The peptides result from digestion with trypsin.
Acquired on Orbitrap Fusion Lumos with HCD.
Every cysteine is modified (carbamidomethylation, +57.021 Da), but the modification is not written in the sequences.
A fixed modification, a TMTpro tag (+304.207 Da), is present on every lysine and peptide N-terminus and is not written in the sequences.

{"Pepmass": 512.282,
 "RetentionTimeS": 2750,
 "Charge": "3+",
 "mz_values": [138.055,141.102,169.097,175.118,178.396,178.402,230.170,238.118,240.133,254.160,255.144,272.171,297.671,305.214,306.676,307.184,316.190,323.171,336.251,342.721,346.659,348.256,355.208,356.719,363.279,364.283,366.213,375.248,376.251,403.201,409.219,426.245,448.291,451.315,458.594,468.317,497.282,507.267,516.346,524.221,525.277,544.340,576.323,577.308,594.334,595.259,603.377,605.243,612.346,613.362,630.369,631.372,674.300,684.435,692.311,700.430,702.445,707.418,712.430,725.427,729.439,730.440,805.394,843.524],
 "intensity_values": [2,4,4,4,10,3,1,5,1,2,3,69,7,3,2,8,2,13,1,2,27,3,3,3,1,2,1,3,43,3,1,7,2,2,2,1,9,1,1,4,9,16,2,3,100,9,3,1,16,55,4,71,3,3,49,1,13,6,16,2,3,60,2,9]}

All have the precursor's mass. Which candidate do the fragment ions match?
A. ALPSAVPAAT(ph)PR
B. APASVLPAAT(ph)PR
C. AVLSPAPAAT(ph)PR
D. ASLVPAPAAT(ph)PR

Candidate B: APASVLPAAT(ph)PR. Totals of matched b and y ions: 8 for A, 13 for B, 8 for C and 8 for D.

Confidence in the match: confident, 99%
Peak assignments: 175.118 (y1+); 272.171 (y2+); 524.221 (y4+); 595.259 (y5+); 692.311 (y6+); 346.659 (y6++); 805.394 (y7+); 403.201 (y7++); 376.251 (b1+); 544.340 (b3+); 631.372 (b4+); 730.440 (b5+); 843.524 (b6+); 254.160 (y2-H2O+); 255.144 (y2-NH3+); 355.208 (y3-H3PO4+); 426.245 (y4-H3PO4+); 497.282 (y5-H3PO4+); 594.334 (y6-H3PO4+); 674.300 (y6-H2O+); 297.671 (y6-H3PO4++); 707.418 (y7-H3PO4+); 613.362 (b4-H2O+); 712.430 (b5-H2O+); 348.256 (a1+); 516.346 (a3+); 603.377 (a4+); 702.445 (a5+); 141.102 (int PA-CO); 169.097 (int PA); 240.133 (int PAA); 305.214 (intact tag)